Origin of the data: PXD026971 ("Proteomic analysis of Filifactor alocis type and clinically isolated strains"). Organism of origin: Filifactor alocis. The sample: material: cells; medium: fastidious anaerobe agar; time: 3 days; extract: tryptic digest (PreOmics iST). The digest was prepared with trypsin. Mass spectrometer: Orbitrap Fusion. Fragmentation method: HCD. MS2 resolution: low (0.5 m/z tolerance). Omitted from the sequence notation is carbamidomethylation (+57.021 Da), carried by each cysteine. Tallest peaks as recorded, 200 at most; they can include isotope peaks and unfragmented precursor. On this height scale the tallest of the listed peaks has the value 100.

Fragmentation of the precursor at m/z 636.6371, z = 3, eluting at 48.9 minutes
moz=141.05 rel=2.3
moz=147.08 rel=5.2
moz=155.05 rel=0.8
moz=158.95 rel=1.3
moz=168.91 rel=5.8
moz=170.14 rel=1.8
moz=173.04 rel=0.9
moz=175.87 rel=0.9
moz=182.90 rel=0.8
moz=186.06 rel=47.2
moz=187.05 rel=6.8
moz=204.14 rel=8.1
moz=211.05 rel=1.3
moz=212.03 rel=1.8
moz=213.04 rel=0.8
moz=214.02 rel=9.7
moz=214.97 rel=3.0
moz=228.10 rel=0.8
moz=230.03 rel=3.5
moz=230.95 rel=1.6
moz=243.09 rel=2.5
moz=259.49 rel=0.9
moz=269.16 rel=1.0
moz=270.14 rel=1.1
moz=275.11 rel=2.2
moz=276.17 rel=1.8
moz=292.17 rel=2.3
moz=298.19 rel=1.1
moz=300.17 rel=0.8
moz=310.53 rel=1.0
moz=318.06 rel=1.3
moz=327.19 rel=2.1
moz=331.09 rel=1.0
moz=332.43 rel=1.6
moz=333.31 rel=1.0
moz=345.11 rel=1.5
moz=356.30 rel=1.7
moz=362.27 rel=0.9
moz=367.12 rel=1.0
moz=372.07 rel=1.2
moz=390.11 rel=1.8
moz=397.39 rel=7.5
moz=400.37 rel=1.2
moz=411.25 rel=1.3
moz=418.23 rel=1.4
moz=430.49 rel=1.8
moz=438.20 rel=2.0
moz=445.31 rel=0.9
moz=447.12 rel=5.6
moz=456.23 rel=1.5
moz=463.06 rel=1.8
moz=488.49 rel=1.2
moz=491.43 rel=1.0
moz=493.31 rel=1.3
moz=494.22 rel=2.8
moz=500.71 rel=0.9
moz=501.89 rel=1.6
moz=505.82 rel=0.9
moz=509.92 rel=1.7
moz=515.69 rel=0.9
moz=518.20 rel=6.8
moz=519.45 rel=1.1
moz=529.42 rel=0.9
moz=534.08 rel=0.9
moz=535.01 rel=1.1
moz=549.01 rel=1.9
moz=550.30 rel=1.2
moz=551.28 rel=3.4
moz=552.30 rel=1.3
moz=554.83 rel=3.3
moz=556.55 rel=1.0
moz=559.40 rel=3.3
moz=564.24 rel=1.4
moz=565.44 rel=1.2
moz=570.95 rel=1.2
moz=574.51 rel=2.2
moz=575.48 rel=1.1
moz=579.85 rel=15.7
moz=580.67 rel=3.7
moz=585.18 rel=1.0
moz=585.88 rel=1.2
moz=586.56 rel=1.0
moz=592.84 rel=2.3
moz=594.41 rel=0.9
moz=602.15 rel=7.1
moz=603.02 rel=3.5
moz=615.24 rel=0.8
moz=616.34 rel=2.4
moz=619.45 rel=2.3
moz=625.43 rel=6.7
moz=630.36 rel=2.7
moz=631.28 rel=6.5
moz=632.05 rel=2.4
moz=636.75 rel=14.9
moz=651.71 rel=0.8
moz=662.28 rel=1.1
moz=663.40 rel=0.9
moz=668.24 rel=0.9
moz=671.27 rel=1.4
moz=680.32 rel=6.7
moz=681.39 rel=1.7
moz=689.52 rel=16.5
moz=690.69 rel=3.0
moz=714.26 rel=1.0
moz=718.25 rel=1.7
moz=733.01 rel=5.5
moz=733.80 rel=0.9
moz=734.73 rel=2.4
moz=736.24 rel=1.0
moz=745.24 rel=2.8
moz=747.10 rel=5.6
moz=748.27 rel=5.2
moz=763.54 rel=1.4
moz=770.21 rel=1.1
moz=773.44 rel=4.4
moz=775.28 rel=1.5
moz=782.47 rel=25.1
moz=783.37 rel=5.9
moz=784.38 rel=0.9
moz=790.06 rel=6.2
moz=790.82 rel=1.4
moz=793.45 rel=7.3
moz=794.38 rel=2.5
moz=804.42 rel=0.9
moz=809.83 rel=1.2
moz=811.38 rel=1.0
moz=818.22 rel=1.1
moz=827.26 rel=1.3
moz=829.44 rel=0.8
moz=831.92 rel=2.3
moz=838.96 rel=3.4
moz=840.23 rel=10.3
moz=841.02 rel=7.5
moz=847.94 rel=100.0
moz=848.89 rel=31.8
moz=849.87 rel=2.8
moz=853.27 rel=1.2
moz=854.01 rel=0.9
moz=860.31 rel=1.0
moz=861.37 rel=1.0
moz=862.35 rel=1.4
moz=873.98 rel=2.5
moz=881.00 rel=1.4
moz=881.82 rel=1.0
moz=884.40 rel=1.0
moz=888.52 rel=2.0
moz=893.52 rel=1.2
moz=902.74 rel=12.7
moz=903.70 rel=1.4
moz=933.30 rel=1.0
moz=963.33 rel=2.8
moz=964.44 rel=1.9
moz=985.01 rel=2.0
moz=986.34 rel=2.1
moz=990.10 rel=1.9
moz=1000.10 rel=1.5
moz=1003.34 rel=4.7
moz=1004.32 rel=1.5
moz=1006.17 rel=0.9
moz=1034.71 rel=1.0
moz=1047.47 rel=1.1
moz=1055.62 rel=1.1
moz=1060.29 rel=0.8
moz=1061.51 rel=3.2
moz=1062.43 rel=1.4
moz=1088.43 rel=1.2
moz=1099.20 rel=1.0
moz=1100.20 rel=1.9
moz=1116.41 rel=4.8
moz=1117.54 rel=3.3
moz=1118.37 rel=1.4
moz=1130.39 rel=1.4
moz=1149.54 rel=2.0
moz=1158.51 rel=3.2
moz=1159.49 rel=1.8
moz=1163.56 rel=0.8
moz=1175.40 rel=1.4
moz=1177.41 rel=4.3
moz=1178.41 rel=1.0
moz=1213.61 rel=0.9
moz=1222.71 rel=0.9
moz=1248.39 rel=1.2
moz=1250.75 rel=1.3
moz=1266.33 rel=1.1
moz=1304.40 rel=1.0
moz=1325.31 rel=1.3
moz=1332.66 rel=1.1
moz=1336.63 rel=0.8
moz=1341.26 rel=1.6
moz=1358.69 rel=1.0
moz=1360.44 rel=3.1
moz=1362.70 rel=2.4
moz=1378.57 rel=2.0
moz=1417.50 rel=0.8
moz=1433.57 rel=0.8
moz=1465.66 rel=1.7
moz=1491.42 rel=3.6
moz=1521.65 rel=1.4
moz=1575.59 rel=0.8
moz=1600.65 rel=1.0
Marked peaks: 147.08 (y1 +K); 204.14 (y2 +G); 447.12 (y5 +GGE); 518.20 (y6 +A); 631.28 (y7 +I); 689.52 (y13²⁺); 782.47 (y15²⁺ +AD); 847.94 (y16²⁺ +M); 214.02 (b2 +NV); 680.32 (y13-H2O²⁺); 327.19 (b3-H2O); 1158.51 (b10-H2O); 579.85 (b10-H2O²⁺); 186.06 (a2 or y2-H2O); 1159.49 (b10-H2O 13C)
ID: NVMADTQMRETIAGGEGK, 0.99
Calculated monoisotopic mass: 1906.8877 Da
Precursor error: +0.9 ppm
Share of listed intensity explained: 38%
Protein: Flotillin-like protein FloA (floA, D6GTG3)
Protein positions: 303-320
Organism: Filifactor alocis
Measured neutral mass: 1906.889 Da
Order not fixed by the main ion series: N1-V2, A4-D5, T6-T11, G14-E16